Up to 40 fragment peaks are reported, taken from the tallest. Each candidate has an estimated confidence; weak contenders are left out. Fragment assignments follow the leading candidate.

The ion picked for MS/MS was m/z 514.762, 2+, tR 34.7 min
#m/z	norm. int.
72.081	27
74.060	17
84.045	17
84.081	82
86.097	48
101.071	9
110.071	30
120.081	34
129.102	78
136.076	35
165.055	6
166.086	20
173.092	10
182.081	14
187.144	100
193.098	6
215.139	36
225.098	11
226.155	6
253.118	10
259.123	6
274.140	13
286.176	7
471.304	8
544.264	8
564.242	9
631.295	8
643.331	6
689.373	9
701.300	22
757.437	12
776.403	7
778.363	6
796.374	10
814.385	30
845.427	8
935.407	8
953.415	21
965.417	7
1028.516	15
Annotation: [(74.060, "a1"), (86.097, "immonium L/I"), (110.071, "immonium H"), (120.081, "immonium F"), (166.086, "y1"), (187.144, "a2"), (215.139, "b2"), (225.098, "HS internal"), (253.118, "y2"), (564.242, "y5"), (689.373, "b6"), (701.300, "y6"), (776.403, "b7"), (796.374, "y7-H2O"), (814.385, "y7"), (845.427, "b8-H2O"), (1028.516, "precursor")]
Shortlist:
* TIIHSHSSF | secure
Mods: none
Molecular formula: C46H69N13O14
Bonds covered: 6 of 8
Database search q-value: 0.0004
Protein: Phosphatidylinositol N-acetylglucosaminyltransferase subunit A (PIGA, P37287)
Taxon: Homo sapiens
Neutral mass: 1027.509 Da
Residues the ladder does not order: T1-I2, S5-H6

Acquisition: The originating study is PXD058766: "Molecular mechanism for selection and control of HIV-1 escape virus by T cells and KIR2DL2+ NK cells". The study's record names Homo sapiens and Human immunodeficiency virus 1. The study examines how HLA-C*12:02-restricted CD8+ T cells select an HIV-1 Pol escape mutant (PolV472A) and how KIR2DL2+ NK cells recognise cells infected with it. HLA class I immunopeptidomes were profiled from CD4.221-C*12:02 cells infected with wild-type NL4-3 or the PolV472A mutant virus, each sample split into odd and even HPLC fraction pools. Recorded for this sample: strain: CD4.221-C*12:02; material: B lymphoblastoid cells; treatment: HIV-1 NL4-3 PolV472A infection; genotype: virus Pol V472A mutant; time: 3 days post infection; extract: HLA class I peptides (W6/32 immunoprecipitation); fraction: even fraction pool. The spectra come from peptides that were not subjected to protease digestion. The peptides were measured on Q Exactive HF.